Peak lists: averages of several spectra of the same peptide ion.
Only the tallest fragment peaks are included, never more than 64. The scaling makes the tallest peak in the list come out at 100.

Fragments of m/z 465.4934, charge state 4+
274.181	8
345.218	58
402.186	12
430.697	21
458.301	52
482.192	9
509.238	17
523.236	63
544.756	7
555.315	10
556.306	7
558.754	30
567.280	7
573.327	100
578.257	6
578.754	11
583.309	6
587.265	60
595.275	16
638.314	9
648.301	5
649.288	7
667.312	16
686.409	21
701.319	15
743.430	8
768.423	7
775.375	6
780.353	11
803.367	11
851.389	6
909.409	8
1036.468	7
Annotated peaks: 274.181 = y2, 345.218 = y3, 402.186 = b7++, 430.697 = b8++, 458.301 = y4, 482.192 = b4, 523.236 = b10++, 555.315 = y5-H2O, 556.306 = y5-NH3, 558.754 = b11++, 567.280 = a5, 573.327 = y5, 578.754 = b12-NH3++, 587.265 = b12++, 595.275 = b5, 648.301 = b6-H2O, 649.288 = b6-NH3, 686.409 = y6, 701.319 = b14++, 743.430 = y7, 775.375 = a7, 803.367 = b7
Suggested sequence: HQSELAHGANAGLDIAVR
Certainty: high, 99%
Mods: none; Molecular formula: C78H127N27O26; Monoisotopic mass: 1857.9446 Da; Share of listed intensity explained: 84%; Order taken from the database: H1-E4, A6-H7, A9-N10, V17-R18

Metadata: Sampled organism(s): Zea mays. The technique used to fragment the peptides was CID.